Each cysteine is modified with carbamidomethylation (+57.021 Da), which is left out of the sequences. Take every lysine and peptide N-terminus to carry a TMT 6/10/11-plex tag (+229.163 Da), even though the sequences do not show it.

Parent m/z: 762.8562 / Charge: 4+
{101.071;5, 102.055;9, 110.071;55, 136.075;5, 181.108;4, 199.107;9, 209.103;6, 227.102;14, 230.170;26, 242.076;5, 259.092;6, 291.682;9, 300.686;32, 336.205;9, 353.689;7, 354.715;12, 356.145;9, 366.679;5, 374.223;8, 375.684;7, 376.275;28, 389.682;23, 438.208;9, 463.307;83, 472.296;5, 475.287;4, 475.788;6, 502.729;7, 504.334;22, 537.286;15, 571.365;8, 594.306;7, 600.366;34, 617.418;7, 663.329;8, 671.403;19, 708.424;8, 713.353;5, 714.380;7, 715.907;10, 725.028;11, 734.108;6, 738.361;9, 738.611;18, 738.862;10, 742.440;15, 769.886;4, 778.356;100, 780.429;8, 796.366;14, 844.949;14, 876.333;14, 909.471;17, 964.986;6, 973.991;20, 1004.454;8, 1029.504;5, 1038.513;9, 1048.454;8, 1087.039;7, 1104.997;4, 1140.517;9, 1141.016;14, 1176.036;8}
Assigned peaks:
- y1, 376.275
- y2, 463.307
- y3, 600.366
- y3++, 300.686
- y4, 671.403
- y4++, 336.205
- y5, 742.440
- y10++, 715.907
- y11++, 780.429
- y12++, 844.949
- y13++, 909.471
- y14++, 973.991
- y15++, 1038.513
- y16++, 1087.039
- y16+++, 725.028
- b2, 374.223
- b3, 537.286
- b4, 594.306
- b6, 876.333
- y3-H2O++, 291.682
- y14-H2O++, 964.986
- y15-H2O++, 1029.504
- b5-H3PO4, 663.329
- b6-H3PO4, 778.356
- b8-H3PO4, 1004.454
- b16-H3PO4++, 1048.454
- b17-H3PO4++, 1104.997
- b18-H3PO4++, 1140.517
- b19-H3PO4++, 1176.036
- precursor-H3PO4++++, 738.361
- internal AH-CO, 181.108
- internal PE-CO, 199.107
- internal AH, 209.103
- internal PE, 227.102
- internal EE, 259.092
- internal PEE, 356.145
- immonium Q, 101.071
- immonium E, 102.055
- immonium H, 110.071
- immonium Y, 136.075
- intact tag, 230.170
- precursor-H3PO4++++ isotope, 738.611
- precursor-H3PO4++++ 2nd isotope, 738.862
- b18-H3PO4++ isotope, 1141.016
Putative peptide: GSYGS[Phospho]DPEEEEEYRQQLAAHSK, 0.99
Modifications: phosphorylation on S5 | Molecular formula: C121[13C]8H197N32[15N]2O49P | Error: +1.4 ppm | Share of listed intensity explained: 81% | Cleavages seen: 15 of 21 | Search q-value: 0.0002 | Measured neutral mass: 3047.396 Da

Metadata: Sampled organism(s): Rattus norvegicus. Sample conditions: strain: INS-1E; material: cell lysate; medium: Krebs-Ringer bicarbonate HEPES buffer; extract: TiO2 phosphopeptide-enriched; multiplexed conditions: high glucose 16.7 mM and low glucose 2.5 mM at 5, 30 and 60 min. The protease used was trypsin. Note that the instrument was LTQ Orbitrap Elite.